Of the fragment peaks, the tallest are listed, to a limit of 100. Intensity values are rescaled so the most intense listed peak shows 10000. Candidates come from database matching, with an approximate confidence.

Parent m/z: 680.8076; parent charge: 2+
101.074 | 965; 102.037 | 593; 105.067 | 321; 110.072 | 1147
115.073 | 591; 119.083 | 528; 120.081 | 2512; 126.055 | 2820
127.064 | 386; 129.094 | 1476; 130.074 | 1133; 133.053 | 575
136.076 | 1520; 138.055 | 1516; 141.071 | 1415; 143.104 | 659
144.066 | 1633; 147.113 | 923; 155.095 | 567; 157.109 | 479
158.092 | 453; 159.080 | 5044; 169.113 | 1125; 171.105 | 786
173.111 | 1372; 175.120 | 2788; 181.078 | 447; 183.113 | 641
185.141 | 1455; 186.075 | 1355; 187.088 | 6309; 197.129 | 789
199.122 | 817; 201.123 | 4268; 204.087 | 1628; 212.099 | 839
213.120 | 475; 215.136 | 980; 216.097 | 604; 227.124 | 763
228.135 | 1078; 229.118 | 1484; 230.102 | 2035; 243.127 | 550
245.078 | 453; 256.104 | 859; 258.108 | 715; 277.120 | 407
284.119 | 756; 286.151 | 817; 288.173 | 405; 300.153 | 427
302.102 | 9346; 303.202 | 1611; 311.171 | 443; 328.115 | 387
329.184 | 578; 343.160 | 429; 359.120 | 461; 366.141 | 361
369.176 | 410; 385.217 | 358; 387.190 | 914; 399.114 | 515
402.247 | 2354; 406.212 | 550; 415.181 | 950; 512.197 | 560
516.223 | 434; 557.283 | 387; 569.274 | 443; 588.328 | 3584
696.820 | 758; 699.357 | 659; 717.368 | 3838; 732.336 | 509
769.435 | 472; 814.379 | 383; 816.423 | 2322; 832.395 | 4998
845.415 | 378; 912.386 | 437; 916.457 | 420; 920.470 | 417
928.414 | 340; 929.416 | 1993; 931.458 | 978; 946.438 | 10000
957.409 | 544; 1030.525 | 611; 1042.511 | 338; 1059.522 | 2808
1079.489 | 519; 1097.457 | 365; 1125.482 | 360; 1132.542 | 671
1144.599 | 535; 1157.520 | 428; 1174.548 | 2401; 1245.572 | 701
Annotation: 157.11 is y1-H2O, 158.09 is y1-NH3, 175.12 is y1, 286.15 is y2-NH3, 300.15 is ADL internal, 302.10 is b3, 343.16 is DLN internal, 359.12 is NDE internal, 385.22 is y3-NH3, 387.19 is a4, 402.25 is y3, 415.18 is b4, 512.20 is b5-NH3, 588.33 is y4, 699.36 is y5-H2O, 717.37 is y5, 814.38 is y6-H2O, 832.40 is y6, 929.42 is y7-NH3, 946.44 is y7, 1059.52 is y8, 1157.52 is y9-NH3, 1174.55 is y9
Best candidate: DADLNDEWVQR
Estimated probability: 0.99
Modifications: none; Formula: C57H85N17O22; Theoretical neutral mass: 1359.6055 Da; Mass error: -3.6 ppm; Explained intensity: 40%; Bond coverage: 8 of 10; From protein: Cystatin-S (CST4, P01036); Residues: 36-46; Species: Homo sapiens; Specificity: one end was not made by the enzyme; Stretches of unproven order: D1-A2, V9-Q10

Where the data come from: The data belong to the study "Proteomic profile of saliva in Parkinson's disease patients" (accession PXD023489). The analysed material came from Homo sapiens. The study asks whether the salivary proteome differs between Parkinson's disease patients and age- and sex-matched healthy controls, as a potential source of biomarkers. Saliva from 24 patients and 15 controls was analysed by label-free LC-MS/MS, and upstream regulators were predicted. Digestion enzyme: trypsin. The peptides were measured on Q Exactive.